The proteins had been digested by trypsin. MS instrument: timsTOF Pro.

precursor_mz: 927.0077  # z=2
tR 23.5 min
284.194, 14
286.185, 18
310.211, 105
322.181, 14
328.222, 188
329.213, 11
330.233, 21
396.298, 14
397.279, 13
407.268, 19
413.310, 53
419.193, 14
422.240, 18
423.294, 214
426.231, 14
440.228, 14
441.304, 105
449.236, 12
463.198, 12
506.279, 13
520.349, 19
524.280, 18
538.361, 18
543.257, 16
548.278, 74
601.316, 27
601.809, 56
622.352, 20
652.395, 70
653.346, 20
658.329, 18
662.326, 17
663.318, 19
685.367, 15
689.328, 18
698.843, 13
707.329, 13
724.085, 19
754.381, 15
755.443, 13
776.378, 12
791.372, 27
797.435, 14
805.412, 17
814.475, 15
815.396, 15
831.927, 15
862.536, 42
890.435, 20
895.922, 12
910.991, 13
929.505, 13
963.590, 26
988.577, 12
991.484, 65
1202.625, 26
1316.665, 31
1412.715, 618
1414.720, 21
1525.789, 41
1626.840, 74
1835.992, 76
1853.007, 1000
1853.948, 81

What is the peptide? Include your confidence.
LLTIPNPITVENPEFR
How sure: 99%

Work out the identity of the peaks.
310.211	b3-H2O
322.181	y2
328.222	b3
413.310	a4
422.240	int IPNP
423.294	b4-H2O
426.231	int TIPN
441.304	b4
520.349	b5-H2O
538.361	b5
548.278	y4
601.316	y10^2
622.352	int PNPITV
652.395	b6
658.329	y11^2
662.326	y5
791.372	y6
805.412	y14-NH3^2
862.536	b8
890.435	y7
963.590	b9
991.484	y8
1412.715	y12
1525.789	y13
1626.840	y14
1853.007	p